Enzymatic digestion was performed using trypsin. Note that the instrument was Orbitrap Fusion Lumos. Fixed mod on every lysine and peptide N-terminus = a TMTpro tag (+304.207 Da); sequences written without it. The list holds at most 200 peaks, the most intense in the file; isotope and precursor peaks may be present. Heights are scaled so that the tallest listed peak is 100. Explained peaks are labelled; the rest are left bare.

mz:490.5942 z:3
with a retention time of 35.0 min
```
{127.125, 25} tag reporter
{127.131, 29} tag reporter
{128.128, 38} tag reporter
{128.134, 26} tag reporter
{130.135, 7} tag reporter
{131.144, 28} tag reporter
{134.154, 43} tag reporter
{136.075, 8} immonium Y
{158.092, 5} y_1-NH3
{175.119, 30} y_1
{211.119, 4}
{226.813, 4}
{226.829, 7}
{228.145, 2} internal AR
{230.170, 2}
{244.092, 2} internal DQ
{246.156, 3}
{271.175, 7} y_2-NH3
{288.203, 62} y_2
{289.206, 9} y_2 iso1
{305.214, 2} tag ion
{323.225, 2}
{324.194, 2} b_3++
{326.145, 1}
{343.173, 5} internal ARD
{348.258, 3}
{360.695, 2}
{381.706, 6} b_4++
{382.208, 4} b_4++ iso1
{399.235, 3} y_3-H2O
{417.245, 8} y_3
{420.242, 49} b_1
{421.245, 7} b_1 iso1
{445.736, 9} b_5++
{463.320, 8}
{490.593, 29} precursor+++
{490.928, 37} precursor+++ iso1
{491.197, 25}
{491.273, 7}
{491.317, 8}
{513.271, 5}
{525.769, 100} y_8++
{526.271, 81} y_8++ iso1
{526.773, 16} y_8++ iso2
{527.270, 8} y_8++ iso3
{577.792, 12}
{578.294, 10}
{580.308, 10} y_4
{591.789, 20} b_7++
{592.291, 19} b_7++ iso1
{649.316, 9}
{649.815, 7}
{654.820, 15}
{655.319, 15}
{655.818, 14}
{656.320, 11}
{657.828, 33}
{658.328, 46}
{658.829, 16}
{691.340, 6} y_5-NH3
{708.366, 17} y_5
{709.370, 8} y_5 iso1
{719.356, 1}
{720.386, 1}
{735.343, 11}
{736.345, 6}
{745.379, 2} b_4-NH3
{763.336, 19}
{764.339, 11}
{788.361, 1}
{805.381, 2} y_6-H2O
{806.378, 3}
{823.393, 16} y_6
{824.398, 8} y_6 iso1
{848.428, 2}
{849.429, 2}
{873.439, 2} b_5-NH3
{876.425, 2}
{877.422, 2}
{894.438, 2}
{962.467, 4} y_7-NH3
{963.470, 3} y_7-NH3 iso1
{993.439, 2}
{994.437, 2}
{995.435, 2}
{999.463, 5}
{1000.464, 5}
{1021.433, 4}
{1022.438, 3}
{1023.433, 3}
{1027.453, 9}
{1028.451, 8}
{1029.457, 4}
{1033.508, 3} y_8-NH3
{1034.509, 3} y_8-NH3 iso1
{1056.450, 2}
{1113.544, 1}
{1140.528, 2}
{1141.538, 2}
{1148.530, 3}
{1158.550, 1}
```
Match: DARDQYEIR, probability 99%
Monoisotopic mass: 1468.7595 Da | Share of listed intensity explained: 68% | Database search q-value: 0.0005 | Precursor neutral mass: 1468.761 Da | Order not shown by the fragments: A2-R3